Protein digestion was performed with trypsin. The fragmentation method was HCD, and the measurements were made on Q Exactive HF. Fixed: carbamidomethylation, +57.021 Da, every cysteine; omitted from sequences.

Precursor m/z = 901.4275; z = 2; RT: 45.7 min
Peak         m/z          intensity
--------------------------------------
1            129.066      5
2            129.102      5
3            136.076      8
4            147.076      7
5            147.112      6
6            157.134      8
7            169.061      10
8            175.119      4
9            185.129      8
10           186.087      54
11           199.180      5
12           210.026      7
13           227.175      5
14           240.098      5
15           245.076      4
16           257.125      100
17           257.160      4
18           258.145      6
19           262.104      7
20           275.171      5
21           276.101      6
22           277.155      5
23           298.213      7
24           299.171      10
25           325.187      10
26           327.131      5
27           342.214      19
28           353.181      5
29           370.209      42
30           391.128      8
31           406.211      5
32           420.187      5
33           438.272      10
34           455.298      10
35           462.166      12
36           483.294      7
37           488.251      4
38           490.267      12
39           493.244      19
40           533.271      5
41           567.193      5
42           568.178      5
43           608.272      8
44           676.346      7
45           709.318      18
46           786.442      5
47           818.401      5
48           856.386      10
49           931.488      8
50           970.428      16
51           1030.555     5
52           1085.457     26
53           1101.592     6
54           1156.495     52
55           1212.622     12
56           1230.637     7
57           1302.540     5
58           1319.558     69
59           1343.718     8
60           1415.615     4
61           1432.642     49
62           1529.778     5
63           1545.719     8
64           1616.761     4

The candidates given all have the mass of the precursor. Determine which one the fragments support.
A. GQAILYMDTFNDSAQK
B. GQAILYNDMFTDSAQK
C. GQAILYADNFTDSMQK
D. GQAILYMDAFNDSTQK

Answer: C

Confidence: 0.99
Annotated peaks: b3 at 257.125 | y11 at 1319.558 | b2 at 186.087 | y10 at 1156.495 | y12 at 1432.642 | b4 at 370.209 | y9 at 1085.457 | a4 at 342.214 | y4 at 493.244 | y6 at 709.318 | y8 at 970.428 | internal-DSMQ at 462.166 | a5 at 455.298 | b2-NH3 at 169.061 | y7 at 856.386 | internal-AI at 185.129 | y5 at 608.272 | y13 at 1545.719 | internal-AI-CO at 157.134 | Imm-Y at 136.076 | internal-AIL at 298.213 | b5 at 483.294 | y2-NH3 at 258.145 | y1 at 147.112 | b4-NH3 at 353.181 | b3-NH3 at 240.098 | y11-NH3 at 1302.540 | internal-IL at 227.175 | y2 at 275.171 | internal-IL-CO at 199.180 | y3 at 406.211 | internal-LY at 277.155 | y1-H2O at 129.102 | y14 at 1616.761 | y12-NH3 at 1415.615 | y2-H2O at 257.160